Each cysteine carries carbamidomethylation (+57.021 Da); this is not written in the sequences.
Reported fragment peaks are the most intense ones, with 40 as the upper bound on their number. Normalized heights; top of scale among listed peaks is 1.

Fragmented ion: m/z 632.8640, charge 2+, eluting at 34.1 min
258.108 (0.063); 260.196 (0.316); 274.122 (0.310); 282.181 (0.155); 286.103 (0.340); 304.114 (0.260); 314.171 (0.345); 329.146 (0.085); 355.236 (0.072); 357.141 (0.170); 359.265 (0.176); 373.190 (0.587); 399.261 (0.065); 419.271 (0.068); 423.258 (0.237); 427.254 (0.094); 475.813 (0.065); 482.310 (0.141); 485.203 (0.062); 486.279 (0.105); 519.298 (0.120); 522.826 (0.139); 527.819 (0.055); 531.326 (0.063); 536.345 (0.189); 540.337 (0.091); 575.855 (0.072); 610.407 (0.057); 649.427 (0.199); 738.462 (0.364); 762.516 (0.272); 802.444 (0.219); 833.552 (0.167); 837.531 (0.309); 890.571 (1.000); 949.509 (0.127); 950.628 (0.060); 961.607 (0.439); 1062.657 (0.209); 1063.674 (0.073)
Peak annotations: y2 (260.196), b3-H2O (286.103), b3 (304.114), internal GALL (355.236), b4-H2O (357.141), y3 (423.258), b6-H2O (485.203), y10-H2O++ (522.826), y4 (536.345), y5 (649.427), y6 (762.516), y7 (833.552), y8 (890.571), y9 (961.607), y10 (1062.657)
Peptide call: SDTAGALLLYLK
Conf.: very high, 99%
PTMs: none
Theoretical neutral mass: 1263.7075 Da
Mass error: +4.7 ppm
From protein: ABC3 transporter permease C-terminal domain-containing protein (MXAN_2428, Q1D9M5)
Measured neutral mass: 1263.713 Da
Order taken from the database: S1-D2, L11-K12

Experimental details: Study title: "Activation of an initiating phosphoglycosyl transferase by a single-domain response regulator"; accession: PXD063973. The material is from Myxococcus xanthus DK 1622. Recorded for this sample: strain: DK1622 background; material: cells. Proteolysis: trypsin. Instrument used: Orbitrap Exploris 480. Fragmentation used: HCD.